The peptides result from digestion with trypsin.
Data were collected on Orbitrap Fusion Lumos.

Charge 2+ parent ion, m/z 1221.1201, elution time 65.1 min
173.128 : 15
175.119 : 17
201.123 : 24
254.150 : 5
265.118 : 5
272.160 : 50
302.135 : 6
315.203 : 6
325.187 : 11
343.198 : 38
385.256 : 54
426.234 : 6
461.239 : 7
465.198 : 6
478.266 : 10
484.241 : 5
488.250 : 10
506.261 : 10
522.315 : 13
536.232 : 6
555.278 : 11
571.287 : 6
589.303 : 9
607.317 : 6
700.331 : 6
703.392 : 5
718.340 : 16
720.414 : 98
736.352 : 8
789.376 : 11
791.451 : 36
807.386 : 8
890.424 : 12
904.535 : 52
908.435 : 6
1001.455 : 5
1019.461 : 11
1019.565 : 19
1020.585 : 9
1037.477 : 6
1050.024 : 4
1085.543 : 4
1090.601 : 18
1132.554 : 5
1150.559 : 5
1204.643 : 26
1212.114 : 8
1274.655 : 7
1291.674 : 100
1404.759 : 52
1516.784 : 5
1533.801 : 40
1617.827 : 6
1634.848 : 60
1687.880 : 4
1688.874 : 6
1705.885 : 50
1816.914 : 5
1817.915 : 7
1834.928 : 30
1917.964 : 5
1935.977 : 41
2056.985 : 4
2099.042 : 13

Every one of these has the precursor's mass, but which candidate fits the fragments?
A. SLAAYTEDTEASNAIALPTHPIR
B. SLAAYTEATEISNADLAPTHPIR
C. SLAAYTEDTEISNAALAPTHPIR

B = SLAAYTEATEISNADLAPTHPIR.

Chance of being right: 99%
Interpreted peaks: [(175.119, "y1+"), (385.256, "y3+"), (522.315, "y4+"), (720.414, "y6+"), (791.451, "y7+"), (904.535, "y8+"), (1019.565, "y9+"), (1090.601, "y10+"), (1204.643, "y11+"), (1291.674, "y12+"), (1404.759, "y13+"), (1533.801, "y14+"), (1634.848, "y15+"), (1705.885, "y16+"), (1834.928, "y17+"), (1935.977, "y18+"), (2099.042, "y19+"), (1050.024, "y19++"), (1085.543, "y20++"), (201.123, "b2+"), (272.160, "b3+"), (343.198, "b4+"), (506.261, "b5+"), (736.352, "b7+"), (807.386, "b8+"), (908.435, "b9+"), (1037.477, "b10+"), (1150.559, "b11+"), (2056.985, "b20+"), (703.392, "y6-NH3+"), (1274.655, "y12-NH3+"), (1516.784, "y14-NH3+"), (1617.827, "y15-NH3+"), (1687.880, "y16-H2O+"), (1688.874, "y16-NH3+"), (1816.914, "y17-H2O+"), (1817.915, "y17-NH3+"), (1917.964, "y18-H2O+"), (254.150, "b3-H2O+"), (325.187, "b4-H2O+"), (488.250, "b5-H2O+"), (589.303, "b6-H2O+"), (718.340, "b7-H2O+"), (789.376, "b8-H2O+"), (890.424, "b9-H2O+"), (1019.461, "b10-H2O+"), (1132.554, "b11-H2O+"), (173.128, "a2+"), (315.203, "a4+"), (478.266, "a5+"), (1212.114, "p-H2O++"), (265.118, "int(YT)"), (302.135, "int(TEA)"), (465.198, "int(AYTE)")]